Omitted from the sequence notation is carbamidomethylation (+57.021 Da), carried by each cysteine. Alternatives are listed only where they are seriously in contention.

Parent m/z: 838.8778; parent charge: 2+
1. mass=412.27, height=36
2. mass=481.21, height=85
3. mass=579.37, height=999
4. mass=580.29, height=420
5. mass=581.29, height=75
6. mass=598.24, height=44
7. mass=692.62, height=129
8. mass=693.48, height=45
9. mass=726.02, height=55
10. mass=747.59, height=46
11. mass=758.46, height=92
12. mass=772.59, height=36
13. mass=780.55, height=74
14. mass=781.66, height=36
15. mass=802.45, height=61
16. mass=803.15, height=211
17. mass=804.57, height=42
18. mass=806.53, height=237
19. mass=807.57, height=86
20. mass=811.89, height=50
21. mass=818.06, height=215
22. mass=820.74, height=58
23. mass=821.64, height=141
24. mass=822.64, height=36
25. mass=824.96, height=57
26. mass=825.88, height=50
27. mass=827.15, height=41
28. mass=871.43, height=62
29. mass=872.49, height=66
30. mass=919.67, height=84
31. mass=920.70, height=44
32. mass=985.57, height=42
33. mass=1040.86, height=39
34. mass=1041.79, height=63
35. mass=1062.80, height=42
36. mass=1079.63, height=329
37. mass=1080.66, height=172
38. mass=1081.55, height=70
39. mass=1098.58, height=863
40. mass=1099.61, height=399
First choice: CGPN(-nh3)SVCINLPGSYR (0.35) or another sequence or form (0.65)
Precursor neutral mass: 1675.741 Da
Annotation:
579.37	y5
1098.58	b10
580.29	y5 M+1
1099.61	b10 M+1
1079.63	y9
806.53	y7
1080.66	y9 M+1
692.62	y6
758.46	b7
807.57	y7 M+1
481.21	b5-H2O
919.67	y8
871.43	b8
693.48	y6 M+1
920.70	y8 M+1
598.24	b6
985.57	b9
412.27	b4

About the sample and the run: The specimen is from Homo sapiens. Sample details: material: carotid atherosclerotic plaque tissue; clinical group: carotid atherosclerosis; method: SDS-PAGE in-gel tryptic digest, label-free LC-MS/MS; fraction: gel band 4. Digestion enzyme: trypsin. The fragmentation method was CID. Expect fragment mass errors of up to 0.5 m/z.